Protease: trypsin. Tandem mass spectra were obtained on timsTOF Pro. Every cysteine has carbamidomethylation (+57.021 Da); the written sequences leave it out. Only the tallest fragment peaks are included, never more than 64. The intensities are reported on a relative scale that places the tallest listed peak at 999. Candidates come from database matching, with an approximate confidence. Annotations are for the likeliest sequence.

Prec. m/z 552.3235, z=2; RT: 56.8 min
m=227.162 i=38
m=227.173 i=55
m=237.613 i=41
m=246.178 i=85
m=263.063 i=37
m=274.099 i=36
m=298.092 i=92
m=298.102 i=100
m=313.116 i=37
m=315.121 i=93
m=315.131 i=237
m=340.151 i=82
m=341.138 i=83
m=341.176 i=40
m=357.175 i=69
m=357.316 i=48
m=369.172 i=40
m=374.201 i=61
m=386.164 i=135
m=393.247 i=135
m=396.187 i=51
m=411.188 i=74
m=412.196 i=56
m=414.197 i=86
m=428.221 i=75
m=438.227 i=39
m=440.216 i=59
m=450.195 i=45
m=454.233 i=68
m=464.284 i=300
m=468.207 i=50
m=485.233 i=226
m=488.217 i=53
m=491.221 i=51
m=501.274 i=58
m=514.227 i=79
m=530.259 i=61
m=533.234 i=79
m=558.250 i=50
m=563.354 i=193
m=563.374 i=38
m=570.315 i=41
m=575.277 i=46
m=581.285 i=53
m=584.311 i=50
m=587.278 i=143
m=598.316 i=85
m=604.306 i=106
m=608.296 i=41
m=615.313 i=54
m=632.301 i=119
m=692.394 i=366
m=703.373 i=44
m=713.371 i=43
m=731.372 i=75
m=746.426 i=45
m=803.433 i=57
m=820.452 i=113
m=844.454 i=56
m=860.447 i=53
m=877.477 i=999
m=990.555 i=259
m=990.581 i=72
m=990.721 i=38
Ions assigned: 246.178 = y2 +VK, 393.247 = y3 +F, 464.284 = y4 +A, 563.354 = y5 +V, 692.394 = y6 +E, 820.452 = y7 +Q, 877.477 = y8 +G, 990.555 = y9 +L, 227.173 = b2 +LL, 860.447 = y8-NH3, 357.175 = internal QEV, 414.197 = internal GQEV
Peptide: LLGQEVAFVK (prob. 0.99)
Modified residues: none | Molecular formula: C52H86N12O14 | Calculated monoisotopic mass: 1102.6386 Da | Precursor error: -5.6 ppm | Intensity explained: 43% | Observed mass: 1102.632 Da | Residues the ladder does not order: V9-K10